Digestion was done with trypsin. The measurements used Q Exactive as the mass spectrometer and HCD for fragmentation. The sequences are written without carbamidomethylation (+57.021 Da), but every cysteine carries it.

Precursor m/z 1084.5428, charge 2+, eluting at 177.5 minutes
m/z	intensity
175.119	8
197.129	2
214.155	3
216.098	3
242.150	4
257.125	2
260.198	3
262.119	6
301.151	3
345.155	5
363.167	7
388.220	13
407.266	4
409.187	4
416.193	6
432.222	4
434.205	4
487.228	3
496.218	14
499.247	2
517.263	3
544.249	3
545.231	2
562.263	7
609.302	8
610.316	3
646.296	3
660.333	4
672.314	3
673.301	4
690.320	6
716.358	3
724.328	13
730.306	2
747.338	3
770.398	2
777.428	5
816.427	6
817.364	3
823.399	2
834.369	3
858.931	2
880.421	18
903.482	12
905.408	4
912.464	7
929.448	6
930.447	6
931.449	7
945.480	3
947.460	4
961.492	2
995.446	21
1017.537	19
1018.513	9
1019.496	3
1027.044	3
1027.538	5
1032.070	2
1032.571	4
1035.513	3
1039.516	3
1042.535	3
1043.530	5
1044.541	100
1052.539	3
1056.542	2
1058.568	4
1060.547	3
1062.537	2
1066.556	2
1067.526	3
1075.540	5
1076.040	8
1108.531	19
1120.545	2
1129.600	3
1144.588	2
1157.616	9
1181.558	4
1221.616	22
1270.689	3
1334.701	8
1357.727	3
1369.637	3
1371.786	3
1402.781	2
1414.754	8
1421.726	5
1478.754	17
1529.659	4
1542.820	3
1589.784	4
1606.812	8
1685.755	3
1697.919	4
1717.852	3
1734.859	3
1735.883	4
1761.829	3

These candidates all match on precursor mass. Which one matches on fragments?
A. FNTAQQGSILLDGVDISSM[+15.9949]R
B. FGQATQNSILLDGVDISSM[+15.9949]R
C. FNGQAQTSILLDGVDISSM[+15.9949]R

A, namely FNTAQQGSILLDGVDISSM[+15.9949]R.

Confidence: 99%
Matched peaks:
| m/z | ion |
|---|---|
| 175.119 | y1 +R |
| 409.187 | y3 +SM[+15.9949] |
| 496.218 | y4 +S |
| 609.302 | y5 +I |
| 724.328 | y6 +D |
| 823.399 | y7 +V |
| 880.421 | y8 +G |
| 995.446 | y9 +D |
| 1108.531 | y10 +L |
| 1221.616 | y11 +L |
| 1334.701 | y12 +I |
| 1421.726 | y13 +S |
| 1478.754 | y14 +G |
| 1606.812 | y15 +Q |
| 1734.859 | y16 +Q |
| 262.119 | b2 +FN |
| 363.167 | b3 +T |
| 434.205 | b4 +A |
| 562.263 | b5 +Q |
| 690.320 | b6 +Q |
| 747.338 | b7 +G |
| 834.369 | b8 +S |
| 947.460 | b9 +I |
| 1060.547 | b10 +L |
| 432.222 | y4-64 |
| 660.333 | y6-64 |
| 816.427 | y8-64 |
| 931.449 | y9-64 |
| 1157.616 | y11-64 |
| 1357.727 | y13-64 |
| 1414.754 | y14-64 |
| 1542.820 | y15-64 |
| 1589.784 | y15-17 |
| 1717.852 | y16-17 |
| 858.931 | y16-18(2+) |
| 345.155 | b3-18 |
| 416.193 | b4-18 |
| 544.249 | b5-18 |
| 545.231 | b5-17 |
| 672.314 | b6-18 |
| 673.301 | b6-17 |
| 929.448 | b9-18 |
| 1042.535 | b10-18 |
| 1052.539 | prec-64(2+) |
| 1075.540 | prec-18(2+) |
| 216.098 | int NT |
| 257.125 | int QQ |
| 301.151 | int TAQ |
| 930.447 | b9-18 iso1 |
| 1076.040 | prec-18(2+) iso1 |